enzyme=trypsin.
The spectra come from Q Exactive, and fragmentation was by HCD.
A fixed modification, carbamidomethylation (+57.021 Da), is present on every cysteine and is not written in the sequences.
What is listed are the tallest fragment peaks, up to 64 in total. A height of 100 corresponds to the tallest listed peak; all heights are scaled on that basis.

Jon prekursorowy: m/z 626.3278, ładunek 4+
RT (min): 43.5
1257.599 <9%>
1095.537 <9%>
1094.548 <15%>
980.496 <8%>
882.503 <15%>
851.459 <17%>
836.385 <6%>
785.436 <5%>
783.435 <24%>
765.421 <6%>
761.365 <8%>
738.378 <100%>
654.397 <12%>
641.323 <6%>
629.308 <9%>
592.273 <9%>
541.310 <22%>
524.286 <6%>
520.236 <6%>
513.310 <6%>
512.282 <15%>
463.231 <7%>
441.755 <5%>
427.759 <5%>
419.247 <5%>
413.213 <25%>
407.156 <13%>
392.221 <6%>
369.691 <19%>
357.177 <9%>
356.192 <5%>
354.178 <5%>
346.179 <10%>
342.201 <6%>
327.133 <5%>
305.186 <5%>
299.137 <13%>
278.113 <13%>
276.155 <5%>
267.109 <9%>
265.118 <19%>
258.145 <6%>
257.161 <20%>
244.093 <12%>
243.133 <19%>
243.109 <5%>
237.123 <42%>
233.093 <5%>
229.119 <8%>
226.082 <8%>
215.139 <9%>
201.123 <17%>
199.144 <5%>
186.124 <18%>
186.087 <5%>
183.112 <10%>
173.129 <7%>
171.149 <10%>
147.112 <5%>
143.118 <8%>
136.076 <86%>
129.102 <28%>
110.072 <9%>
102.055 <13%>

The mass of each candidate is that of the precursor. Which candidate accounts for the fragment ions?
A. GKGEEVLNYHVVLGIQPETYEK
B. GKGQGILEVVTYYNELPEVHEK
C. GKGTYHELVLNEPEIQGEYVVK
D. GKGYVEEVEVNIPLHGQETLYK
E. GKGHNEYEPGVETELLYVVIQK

(B)
The counts of b and y ions that match are 3 for A, 20 for B, 3 for C, 2 for D and 2 for E.

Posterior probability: 99%
What each peak is:
- imm E, 102.055
- imm H, 110.072
- y1-18, 129.102
- imm Y, 136.076
- y1, 147.112
- internal-VV-28, 171.149
- internal-VT-28, 173.129
- internal-VT-18, 183.112
- internal-GQ, 186.087
- b2, 186.124
- internal-VV, 199.144
- internal-VT, 201.123
- internal-LE-28, 215.139
- internal-NE-18, 226.082
- internal-EV, 229.119
- internal-TY-28, 237.123
- internal-GQG, 243.109
- internal-LE, 243.133
- internal-NE, 244.093
- y2-18, 258.145
- internal-TY, 265.118
- internal-HE, 267.109
- y2, 276.155
- internal-YN, 278.113
- internal-YY-28, 299.137
- internal-YY, 327.133
- internal-LEV, 342.201
- b4-17, 354.178
- internal-GQGI, 356.192
- internal-NEL, 357.177
- y6^2, 369.691
- b8^2, 392.221
- internal-YNE, 407.156
- y3, 413.213
- b9^2, 441.755
- internal-PEVH, 463.231
- y4, 512.282
- a6, 513.310
- internal-YNEL, 520.236
- b6-17, 524.286
- b6, 541.310
- internal-PEVHE, 592.273
- y10^2, 629.308
- y5, 641.323
- b7, 654.397
- y6, 738.378
- y12^2, 761.365
- b8-18, 765.421
- b8, 783.435
- y7, 851.459
- b9, 882.503
- y8, 980.496
- y9, 1094.548
- y10, 1257.599